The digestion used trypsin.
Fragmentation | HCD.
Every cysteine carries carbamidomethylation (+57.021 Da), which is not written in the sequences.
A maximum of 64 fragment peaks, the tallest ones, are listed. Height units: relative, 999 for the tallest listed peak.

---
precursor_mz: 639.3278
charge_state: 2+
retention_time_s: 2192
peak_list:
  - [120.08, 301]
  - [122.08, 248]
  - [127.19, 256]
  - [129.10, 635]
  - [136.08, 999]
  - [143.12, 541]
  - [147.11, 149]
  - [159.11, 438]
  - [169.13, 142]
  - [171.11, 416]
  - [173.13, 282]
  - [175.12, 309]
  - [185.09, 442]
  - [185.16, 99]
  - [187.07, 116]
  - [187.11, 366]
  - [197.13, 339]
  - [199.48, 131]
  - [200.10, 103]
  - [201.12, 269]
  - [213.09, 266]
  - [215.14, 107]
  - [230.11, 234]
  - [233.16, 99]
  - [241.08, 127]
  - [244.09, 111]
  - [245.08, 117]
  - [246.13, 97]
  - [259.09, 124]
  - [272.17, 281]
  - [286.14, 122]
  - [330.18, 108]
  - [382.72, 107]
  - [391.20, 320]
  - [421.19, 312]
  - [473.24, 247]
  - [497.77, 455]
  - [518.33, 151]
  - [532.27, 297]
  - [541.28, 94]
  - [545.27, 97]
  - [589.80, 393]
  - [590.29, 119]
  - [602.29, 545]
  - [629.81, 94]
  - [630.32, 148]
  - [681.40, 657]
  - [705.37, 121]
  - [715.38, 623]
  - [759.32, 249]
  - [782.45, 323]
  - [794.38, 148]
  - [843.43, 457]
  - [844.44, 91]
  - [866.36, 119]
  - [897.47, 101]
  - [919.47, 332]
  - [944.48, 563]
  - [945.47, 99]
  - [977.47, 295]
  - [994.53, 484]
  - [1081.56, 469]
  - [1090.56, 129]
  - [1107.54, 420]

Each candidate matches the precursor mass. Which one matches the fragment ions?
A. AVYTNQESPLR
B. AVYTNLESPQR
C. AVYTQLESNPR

Answer: C
The number of matched b and y ions is 5 for A, 5 for B and 9 for C.

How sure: 99%
Fragment ions:
| m/z | ion |
|---|---|
| 136.08 | imm(Y) |
| 143.12 | a2 |
| 171.11 | b2 |
| 175.12 | y1 |
| 272.17 | y2 |
| 473.24 | y4 |
| 545.27 | b5-H2O |
| 602.29 | y5 |
| 630.32 | parent-H2O++ |
| 715.38 | y6 |
| 843.43 | y7 |
| 944.48 | y8 |
| 1107.54 | y9 |